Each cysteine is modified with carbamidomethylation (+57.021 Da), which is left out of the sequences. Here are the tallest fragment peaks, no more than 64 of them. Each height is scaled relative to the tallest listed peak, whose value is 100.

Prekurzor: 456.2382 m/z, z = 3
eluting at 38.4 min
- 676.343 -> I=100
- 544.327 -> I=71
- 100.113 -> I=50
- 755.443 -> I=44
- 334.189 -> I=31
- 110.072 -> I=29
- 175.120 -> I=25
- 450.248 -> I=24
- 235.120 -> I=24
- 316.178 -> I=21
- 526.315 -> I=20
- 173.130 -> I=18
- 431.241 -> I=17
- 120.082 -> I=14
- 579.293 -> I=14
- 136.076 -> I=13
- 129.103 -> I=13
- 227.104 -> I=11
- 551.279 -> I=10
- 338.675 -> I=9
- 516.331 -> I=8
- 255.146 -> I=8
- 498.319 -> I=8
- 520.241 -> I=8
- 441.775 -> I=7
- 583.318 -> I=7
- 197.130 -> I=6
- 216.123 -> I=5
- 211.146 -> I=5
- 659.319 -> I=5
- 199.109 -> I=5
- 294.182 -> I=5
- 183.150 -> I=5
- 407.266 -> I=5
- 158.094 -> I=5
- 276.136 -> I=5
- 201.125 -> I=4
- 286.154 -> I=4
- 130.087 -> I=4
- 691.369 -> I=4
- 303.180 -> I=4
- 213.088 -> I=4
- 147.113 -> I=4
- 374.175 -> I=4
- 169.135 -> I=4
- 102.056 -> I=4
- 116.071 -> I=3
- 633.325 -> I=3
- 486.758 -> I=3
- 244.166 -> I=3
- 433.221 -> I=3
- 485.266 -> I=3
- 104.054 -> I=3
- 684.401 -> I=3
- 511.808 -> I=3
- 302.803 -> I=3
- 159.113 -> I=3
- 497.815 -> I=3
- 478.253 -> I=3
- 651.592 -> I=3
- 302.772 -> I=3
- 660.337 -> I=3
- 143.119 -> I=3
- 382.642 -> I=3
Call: HPVPLM(+15.99)PEFQR
Match probability: 99%
Formula: C62H95N17O16S; Cleavages seen: 9 of 10; Observed mass: 1365.693 Da; Stretches of unproven order: H1-P2
Peak labels:
102.056	immonium E
104.054	immonium M
110.072	immonium H
120.082	immonium F
158.094	y(1)-NH3+
169.135	int(PV-CO)
175.120	y(1)+
183.150	int(PL-CO)
197.130	int(PV)
199.109	int(PE-CO)
211.146	int(PL)
216.123	b(4)++
227.104	int(PE)
235.120	b(2)+
276.136	int(FQ)
286.154	y(2)-NH3+
294.182	int(PVP)
303.180	y(2)+
316.178	b(3)-H2O+
334.189	b(3)+
338.675	y(5)++
374.175	int(PEF)
407.266	int(PVPL)
431.241	b(4)+
433.221	y(3)-NH3+
450.248	y(3)+
516.331	a(5)+
526.315	b(5)-H2O+
544.327	b(5)+
579.293	y(4)+
659.319	y(5)-NH3+
676.343	y(5)+
691.369	b(6)+

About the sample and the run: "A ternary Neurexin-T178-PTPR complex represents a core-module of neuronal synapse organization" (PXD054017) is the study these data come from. Species in the dataset: Mus musculus and Rattus norvegicus. The protease used was trypsin. Ion dissociation was performed by HCD.